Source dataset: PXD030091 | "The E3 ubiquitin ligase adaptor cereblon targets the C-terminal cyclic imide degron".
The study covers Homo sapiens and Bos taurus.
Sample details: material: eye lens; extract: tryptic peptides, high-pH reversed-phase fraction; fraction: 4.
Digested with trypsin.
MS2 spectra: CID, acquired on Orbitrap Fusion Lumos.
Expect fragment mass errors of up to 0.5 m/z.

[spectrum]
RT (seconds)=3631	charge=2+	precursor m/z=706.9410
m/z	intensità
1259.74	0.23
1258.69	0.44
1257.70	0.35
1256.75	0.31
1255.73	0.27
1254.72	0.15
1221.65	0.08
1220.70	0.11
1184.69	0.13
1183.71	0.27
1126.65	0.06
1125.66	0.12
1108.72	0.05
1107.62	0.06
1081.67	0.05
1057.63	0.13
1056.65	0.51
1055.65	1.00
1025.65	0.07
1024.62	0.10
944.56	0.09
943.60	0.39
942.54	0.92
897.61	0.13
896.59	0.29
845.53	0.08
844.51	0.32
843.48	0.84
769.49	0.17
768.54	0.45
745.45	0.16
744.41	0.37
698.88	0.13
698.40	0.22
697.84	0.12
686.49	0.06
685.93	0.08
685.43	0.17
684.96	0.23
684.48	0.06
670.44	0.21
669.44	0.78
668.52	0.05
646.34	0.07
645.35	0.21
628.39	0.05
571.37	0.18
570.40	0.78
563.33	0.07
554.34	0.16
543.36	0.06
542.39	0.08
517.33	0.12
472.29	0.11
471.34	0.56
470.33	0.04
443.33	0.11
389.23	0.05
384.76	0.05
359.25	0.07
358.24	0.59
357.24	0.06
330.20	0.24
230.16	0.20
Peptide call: [TMT6plex]-QLVVVQQTLR - 0.99
PTMs: a TMT 6/10/11-plex tag on the N-terminus
Calculated monoisotopic mass: 1411.8714 Da
Error: -2.8 ppm
Cleavages seen: 8 of 9
Stretches of unproven order: L9-R10
Explained peaks: y3 = 389.23 | y4 = 517.33 | y5 = 645.35 | y6 = 744.41 | y7 = 843.48 | y8 = 942.54 | y9 = 1055.65 | b1 = 358.24 | b2 = 471.34 | b3 = 570.40 | b4 = 669.44 | b5 = 768.54 | b6 = 896.59 | b7 = 1024.62 | b8 = 1125.66 | y5-NH3 = 628.39 | b8-H2O = 1107.62 | b9-H2O = 1220.70 | a1 = 330.20 | a2 = 443.33 | a3 = 542.39 | p-H2O++ = 697.84 | p-NH3++ = 698.88 | b1 13C = 359.25 | b2 13C = 472.29 | b3 13C = 571.37 | y5 13C = 646.34 | b4 13C = 670.44 | y6 13C = 745.45 | b5 13C = 769.49 | y7 13C = 844.51 | b6 13C = 897.61 | y8 13C = 943.60 | b7 13C = 1025.65 | y9 13C = 1056.65 | b8 13C = 1126.65